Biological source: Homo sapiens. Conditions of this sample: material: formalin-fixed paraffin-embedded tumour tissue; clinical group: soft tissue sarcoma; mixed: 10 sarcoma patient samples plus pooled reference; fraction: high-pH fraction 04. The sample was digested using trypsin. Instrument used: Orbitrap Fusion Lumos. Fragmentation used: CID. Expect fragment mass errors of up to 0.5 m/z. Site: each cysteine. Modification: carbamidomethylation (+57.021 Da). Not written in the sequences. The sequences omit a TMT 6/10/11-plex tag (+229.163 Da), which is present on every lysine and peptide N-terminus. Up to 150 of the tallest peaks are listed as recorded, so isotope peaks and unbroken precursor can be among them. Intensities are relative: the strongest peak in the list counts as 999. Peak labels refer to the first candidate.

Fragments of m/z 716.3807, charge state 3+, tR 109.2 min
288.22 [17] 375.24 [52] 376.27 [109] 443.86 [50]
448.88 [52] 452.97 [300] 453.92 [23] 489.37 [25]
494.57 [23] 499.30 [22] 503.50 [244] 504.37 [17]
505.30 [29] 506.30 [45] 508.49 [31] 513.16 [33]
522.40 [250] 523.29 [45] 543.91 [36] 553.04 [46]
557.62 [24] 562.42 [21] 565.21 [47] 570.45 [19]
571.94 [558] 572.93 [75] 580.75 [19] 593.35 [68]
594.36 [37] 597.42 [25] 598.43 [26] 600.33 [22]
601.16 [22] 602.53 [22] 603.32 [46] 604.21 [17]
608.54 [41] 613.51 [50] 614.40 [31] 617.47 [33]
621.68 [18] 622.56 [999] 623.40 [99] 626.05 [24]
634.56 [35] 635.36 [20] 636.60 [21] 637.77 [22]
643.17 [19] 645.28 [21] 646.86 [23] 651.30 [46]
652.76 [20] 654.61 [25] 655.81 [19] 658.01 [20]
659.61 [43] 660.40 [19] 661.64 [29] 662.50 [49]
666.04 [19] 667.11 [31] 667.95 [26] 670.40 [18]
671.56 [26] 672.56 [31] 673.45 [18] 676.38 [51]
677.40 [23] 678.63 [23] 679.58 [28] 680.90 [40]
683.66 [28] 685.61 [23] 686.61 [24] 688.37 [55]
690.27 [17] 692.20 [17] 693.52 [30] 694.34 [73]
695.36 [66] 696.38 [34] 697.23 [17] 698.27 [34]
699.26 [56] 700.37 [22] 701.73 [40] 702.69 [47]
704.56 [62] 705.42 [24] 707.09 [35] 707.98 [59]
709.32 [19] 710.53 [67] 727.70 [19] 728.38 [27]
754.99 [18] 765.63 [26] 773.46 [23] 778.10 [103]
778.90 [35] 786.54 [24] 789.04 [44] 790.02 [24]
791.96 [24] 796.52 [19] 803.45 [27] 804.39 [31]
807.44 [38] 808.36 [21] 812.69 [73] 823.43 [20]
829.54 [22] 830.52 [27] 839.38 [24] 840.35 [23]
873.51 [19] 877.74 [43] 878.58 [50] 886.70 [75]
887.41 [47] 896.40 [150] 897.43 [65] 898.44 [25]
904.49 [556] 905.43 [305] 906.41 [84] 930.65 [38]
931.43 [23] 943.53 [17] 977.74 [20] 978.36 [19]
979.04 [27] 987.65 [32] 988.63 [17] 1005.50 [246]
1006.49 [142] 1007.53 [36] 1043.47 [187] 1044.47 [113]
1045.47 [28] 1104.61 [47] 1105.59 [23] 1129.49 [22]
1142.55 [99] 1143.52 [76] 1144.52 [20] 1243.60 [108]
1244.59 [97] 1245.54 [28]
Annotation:
375.24,y3
506.30,y4
593.35,y5
694.34,y6
807.44,y7
904.49,y8
452.97,y8 2+
1005.50,y9
503.50,y9 2+
1104.61,y10
676.38,b4
839.38,b5
896.40,b6
1043.47,b7
522.40,b7 2+
1142.55,b8
571.94,b8 2+
1243.60,b9
622.56,b9 2+
778.10,b12 2+
677.40,b4 13C
808.36,y7 13C
897.43,b6 13C
905.43,y8 13C
1006.49,y9 13C
1044.47,b7 13C
1105.59,y10 13C
1143.52,b8 13C
1244.59,b9 13C
Putative IDs:
#1 MSLDYGFVTPLTSMSIR (very high)
Modifications: only the fixed ones
Precursor error: +9.2 ppm
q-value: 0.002
Protein: Inter-alpha-trypsin inhibitor heavy chain H1 (ITIH1, P19827)
Organism: Homo sapiens
Observed mass: 2146.120 Da
Peptide ends: one end was not made by the enzyme
Residues whose order the peaks leave open: M1-D4, S15-R17